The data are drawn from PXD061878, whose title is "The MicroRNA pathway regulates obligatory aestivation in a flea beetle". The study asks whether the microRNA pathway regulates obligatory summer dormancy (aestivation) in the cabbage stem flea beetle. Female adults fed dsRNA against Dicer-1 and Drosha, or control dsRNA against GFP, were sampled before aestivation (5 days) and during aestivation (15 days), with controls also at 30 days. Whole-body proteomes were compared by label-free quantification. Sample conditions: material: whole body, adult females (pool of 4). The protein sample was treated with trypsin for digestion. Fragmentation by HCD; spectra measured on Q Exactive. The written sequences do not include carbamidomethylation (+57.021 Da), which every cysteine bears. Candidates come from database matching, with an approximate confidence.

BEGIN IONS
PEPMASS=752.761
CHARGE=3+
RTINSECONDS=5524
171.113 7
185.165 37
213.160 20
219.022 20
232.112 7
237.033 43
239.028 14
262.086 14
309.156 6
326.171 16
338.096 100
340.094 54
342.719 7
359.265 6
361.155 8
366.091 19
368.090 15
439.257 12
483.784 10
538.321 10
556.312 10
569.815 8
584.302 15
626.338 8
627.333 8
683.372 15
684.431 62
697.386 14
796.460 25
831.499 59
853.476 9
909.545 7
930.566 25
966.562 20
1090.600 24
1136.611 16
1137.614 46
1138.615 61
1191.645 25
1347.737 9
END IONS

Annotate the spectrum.
m/z 359.265: y(3)
m/z 684.431: y(6)
m/z 342.719: y(6) 2+
m/z 831.499: y(7)
m/z 930.566: y(8)
m/z 1090.600: y(9)
m/z 1191.645: y(10)
m/z 1347.737: y(12)
m/z 213.160: b(2)
m/z 683.372: b(8)
m/z 796.460: b(9)
m/z 909.545: b(10)
m/z 966.562: b(11)
m/z 185.165: a(2)
m/z 326.171: int(PLD)
m/z 361.155: int(VTC)
m/z 439.257: int(PLDL)
m/z 538.321: int(PLDLV)

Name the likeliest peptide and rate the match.
IVN[Deamidated]GGIAGIIGVTCVFPLDLVK (90%)